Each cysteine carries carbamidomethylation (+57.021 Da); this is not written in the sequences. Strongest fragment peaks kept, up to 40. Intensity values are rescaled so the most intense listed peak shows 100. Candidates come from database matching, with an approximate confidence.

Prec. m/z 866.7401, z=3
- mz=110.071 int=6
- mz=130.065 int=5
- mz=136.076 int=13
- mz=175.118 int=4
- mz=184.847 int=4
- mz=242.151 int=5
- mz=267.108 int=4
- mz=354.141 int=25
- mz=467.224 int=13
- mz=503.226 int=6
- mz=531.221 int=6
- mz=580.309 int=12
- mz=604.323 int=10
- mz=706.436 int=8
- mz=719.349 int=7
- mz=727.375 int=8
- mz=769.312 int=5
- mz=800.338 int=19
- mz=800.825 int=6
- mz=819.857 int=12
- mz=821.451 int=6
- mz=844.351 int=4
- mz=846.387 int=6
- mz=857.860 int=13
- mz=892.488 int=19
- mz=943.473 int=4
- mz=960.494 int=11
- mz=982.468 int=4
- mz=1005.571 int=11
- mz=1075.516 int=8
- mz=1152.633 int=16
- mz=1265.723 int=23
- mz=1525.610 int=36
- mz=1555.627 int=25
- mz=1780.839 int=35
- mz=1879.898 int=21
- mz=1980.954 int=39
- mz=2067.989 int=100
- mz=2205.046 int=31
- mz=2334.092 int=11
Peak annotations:
2067.989	y18
1980.954	y17
1780.839	y15
2205.046	y19
354.141	internal EHS
1879.898	y16
136.076	imm Y
819.857	b14 2+
960.494	y8
2334.092	y20
604.323	y5
719.349	y6
110.071	imm H
503.226	a4
531.221	b4
242.151	internal QL
267.108	internal EH
175.118	y1
982.468	y17-NH3 2+
943.473	y8-NH3
Peptide candidates: {"YTEHSTVGLAQQWDQLDQLGMR plus a sodium ion in place of a proton (+21.982 Da), site not determined": 0.40}
Neutral mass: 2597.198 Da

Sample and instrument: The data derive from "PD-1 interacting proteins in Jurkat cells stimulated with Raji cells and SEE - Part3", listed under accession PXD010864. Biological source: Homo sapiens. Recorded for this sample: strain: Jurkat T cells with Raji B cells; material: cell lysate; extract: Strep-Tactin affinity purification of PD-1 complexes. Digestion enzyme: trypsin. Spectrometer: Orbitrap Fusion Lumos. Peaks come from MaxQuant's processed lists, in which most multiply charged fragments are given as 1+.